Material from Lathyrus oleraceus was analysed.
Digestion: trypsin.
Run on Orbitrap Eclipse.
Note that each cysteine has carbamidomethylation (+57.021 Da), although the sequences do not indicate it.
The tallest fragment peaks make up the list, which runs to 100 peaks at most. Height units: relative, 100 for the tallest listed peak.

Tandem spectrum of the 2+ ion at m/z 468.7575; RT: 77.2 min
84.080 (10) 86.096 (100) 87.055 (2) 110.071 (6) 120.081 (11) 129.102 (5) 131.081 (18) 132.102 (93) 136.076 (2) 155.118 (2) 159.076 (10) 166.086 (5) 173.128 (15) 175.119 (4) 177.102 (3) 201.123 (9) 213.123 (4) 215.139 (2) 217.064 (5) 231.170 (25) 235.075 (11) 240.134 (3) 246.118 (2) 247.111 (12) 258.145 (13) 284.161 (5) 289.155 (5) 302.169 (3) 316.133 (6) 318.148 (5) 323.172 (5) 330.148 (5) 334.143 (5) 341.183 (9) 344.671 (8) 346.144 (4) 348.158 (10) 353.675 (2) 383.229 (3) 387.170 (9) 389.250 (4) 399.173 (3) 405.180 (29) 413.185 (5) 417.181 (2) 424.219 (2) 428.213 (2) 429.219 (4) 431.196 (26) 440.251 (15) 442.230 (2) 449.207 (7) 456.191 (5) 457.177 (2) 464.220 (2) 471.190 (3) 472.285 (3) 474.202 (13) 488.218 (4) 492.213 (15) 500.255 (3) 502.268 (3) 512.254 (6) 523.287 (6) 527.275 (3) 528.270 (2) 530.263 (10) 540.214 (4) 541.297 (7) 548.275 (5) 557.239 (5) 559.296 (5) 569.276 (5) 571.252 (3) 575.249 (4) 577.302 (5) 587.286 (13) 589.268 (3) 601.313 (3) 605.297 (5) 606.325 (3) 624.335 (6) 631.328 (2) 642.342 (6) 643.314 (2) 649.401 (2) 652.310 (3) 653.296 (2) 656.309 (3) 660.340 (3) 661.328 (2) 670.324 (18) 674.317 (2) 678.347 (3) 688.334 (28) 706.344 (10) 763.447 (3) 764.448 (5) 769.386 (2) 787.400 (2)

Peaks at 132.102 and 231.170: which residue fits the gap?
The step is 99.068; valine (V) has residue mass 99.068 and matches it.

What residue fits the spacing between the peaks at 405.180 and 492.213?
Gap of 87.033 observed, consistent with residue mass 87.032 for serine (S).

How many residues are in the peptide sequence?
Length: 9 residues.

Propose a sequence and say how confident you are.
  SAVM[Oxidation]SLTVL	99%

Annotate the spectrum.
* 86.096 = imm L/I
* 131.081 = a2
* 132.102 = y1
* 159.076 = b2
* 173.128 = internal-SL-CO
* 201.123 = internal-SL
* 215.139 = internal-LT
* 217.064 = internal-M[Oxidation]S-H2O
* 231.170 = y2
* 235.075 = internal-M[Oxidation]S
* 240.134 = b3-H2O
* 247.111 = internal-VM[Oxidation]
* 258.145 = b3
* 284.161 = internal-SLT-H2O
* 302.169 = internal-SLT
* 316.133 = internal-VM[Oxidation]S-H2O
* 318.148 = internal-AVM[Oxidation]
* 330.148 = internal-M[Oxidation]SL-H2O
* 334.143 = internal-VM[Oxidation]S
* 341.183 = b4-CH4SO
* 348.158 = internal-M[Oxidation]SL
* 387.170 = b4-H2O
* 405.180 = b4
* 428.213 = b5-CH4SO
* 449.207 = internal-M[Oxidation]SLT
* 464.220 = a5
* 474.202 = b5-H2O
* 492.213 = b5
* 541.297 = b6-CH4SO
* 577.302 = a6
* 587.286 = b6-H2O
* 605.297 = b6
* 642.342 = b7-CH4SO
* 678.347 = a7
* 688.334 = b7-H2O
* 706.344 = b7
* 787.400 = b8-H2O

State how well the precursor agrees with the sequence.
The m/z should be 468.7572 in theory, so the error is +0.7 ppm.

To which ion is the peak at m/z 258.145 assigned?
The peak at m/z 258.145 is assigned to b3, which represents the first 3 residues (SAV), charge 1+.

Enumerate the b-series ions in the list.
b2, b3, b4, b5, b6 and b7.